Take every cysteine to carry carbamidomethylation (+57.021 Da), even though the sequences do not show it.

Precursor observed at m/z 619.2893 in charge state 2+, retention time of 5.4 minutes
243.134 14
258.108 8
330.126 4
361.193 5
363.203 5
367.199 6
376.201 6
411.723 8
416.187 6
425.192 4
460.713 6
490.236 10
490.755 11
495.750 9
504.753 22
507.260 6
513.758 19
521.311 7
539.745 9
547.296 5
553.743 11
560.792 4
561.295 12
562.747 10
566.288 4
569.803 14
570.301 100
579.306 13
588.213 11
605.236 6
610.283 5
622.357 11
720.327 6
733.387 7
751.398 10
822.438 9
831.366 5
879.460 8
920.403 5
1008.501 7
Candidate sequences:
#1 R[Label:13C(6)]S[Phospho]EEK[Label:2H(4)]EAGEI (99%)
Modified residues: a heavy SILAC label on R1, phosphorylation on S2 and a SILAC label on K5
Elemental formula: C40[13C]6H75[2H]4N14O23P
Calculated monoisotopic mass: 1236.5632 Da
Error: +0.6 ppm
Explained intensity: 65%
Protein: Putative RNA-binding protein Luc7-like 1 (LUC7L, Q9NQ29)
Position in protein: 362-371
Protein's organism: Homo sapiens
Neutral mass: 1236.564 Da
Peak annotations: {"b2": 330.126, "b4": 588.213, "b5": 720.327, "b6^2": 425.192, "b7": 920.403, "b7^2": 460.713, "b9^2": 553.743, "y2-H2O": 243.134, "b3-H3PO4": 361.193, "b4-H3PO4": 490.236, "b5-H3PO4": 622.357, "b6-H3PO4": 751.398, "b6-H2O": 831.366, "b6-H3PO4^2": 376.201, "b6-H2O^2": 416.187, "b7-H3PO4": 822.438, "b7-H3PO4^2": 411.723, "b8-H3PO4": 879.460, "b9-H3PO4": 1008.501, "b9-H3PO4^2": 504.753, "precursor-H3PO4^2": 570.301, "precursor-H2O^2": 610.283, "internal EAG": 258.108}

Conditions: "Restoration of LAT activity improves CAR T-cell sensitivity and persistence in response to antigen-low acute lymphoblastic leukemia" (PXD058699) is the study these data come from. The sample material stems from Homo sapiens. Experimental condition: strain: Jurkat (CD22BBz CAR clone) co-incubated with NALM6; material: cells; time: 15 min co-incubation; extract: phosphopeptides (TiO2 and Fe-NTA enrichment); fraction: high pH fraction 5. The proteins were cleaved with trypsin. Fragmentation by HCD; spectra measured on Q Exactive HF-X.